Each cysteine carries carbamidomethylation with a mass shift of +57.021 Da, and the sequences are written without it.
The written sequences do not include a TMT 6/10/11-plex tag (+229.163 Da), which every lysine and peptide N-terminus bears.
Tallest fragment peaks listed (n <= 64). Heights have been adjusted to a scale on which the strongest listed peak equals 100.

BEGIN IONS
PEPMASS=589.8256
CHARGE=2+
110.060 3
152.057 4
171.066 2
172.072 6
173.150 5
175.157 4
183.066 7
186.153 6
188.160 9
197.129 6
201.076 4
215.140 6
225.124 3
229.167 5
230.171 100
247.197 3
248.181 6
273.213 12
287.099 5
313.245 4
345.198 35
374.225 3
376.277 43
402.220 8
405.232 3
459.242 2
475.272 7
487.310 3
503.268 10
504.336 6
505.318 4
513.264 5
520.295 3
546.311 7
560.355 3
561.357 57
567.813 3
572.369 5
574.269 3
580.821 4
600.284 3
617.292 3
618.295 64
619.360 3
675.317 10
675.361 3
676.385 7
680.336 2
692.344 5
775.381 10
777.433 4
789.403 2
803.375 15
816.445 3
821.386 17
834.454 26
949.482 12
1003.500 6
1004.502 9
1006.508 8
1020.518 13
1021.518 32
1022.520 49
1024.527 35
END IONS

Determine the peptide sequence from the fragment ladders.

Precursor m/z 589.8256 at 2+ works out to 1177.637 Da neutral mass.

The y series goes from the C-terminus, and its starting value is water plus a proton (19.018):
y1 376.277: +357.259 = K(+229.16)
y2 504.336: +128.059 = Q
y3 561.357: +57.021 = G
y4 676.385: +115.028 = D
y5 777.433: +101.048 = T
y6 834.454: +57.021 = G
Whole peptide (MH+) minus the last y ion: 344.19 = perhaps D, after taking off the terminal +229.16

b ions read from the N-terminal end; the starting point is a proton (1.007):
b1 345.198: +344.191 = perhaps D, after taking off the terminal +229.16
b2 402.220: +57.022 = G
b3 503.268: +101.048 = T
b4 618.295: +115.027 = D
b5 675.317: +57.022 = G
b6 803.375: +128.058 = Q
MH+ less water exceeds the last b ion by 357.26, corresponding to K(+229.16)

What the steps support is [344.191]GTDGQK; they leave the rest open.

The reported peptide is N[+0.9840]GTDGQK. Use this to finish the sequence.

344.191 = [+229.1629]-N[+0.9840] (calculated 344.190)
The whole peptide comes to 1177.634 Da, against 1177.637 measured.

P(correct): 0.99
Peaks accounted for:
230.171,cleaved tag
345.198,b1+
374.225,a2+
376.277,y1+
402.220,b2+
475.272,a3+
487.310,y2-NH3+
503.268,b3+
504.336,y2+
561.357,y3+
580.821,precursor-H2O++
600.284,b4-H2O+
618.295,b4+
675.317,b5+
676.385,y4+
775.381,a6+
777.433,y5+
803.375,b6+
816.445,y6-H2O+
834.454,y6+